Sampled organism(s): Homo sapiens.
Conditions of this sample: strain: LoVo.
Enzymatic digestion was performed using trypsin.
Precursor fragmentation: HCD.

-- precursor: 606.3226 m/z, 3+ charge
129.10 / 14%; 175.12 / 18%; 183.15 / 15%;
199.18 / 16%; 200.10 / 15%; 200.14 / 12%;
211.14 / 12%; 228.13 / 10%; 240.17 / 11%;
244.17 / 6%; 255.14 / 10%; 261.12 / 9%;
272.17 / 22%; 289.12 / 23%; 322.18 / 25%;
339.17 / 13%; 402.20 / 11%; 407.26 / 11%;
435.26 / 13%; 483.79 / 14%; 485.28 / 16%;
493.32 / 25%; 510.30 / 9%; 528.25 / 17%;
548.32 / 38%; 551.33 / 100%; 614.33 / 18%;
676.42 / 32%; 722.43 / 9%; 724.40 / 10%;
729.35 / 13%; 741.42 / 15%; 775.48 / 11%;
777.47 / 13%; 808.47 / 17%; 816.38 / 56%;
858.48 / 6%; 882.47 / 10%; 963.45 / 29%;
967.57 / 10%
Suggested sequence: [Carbamyl]-KLVGSVNLFSDENVPR
Confidence: near certain
Modifications: carbamylation on the N-terminus; Theoretical neutral mass: 1815.9479 Da; Bonds covered: 8 of 15; Protein: Myb-binding protein 1A (MYBBP1A, Q9BQG0); Position in protein: 231-246; Organism: Homo sapiens; Order not shown by the fragments: K1-N7, N13-V14
Labelled peaks: 175.12 y1; 255.14 y2-NH3; 272.17 y2; 485.28 y4; 510.30 b5-H2O; 614.33 y5; 724.40 b7-NH3; 729.35 y6; 741.42 b7; 816.38 y7; 963.45 y8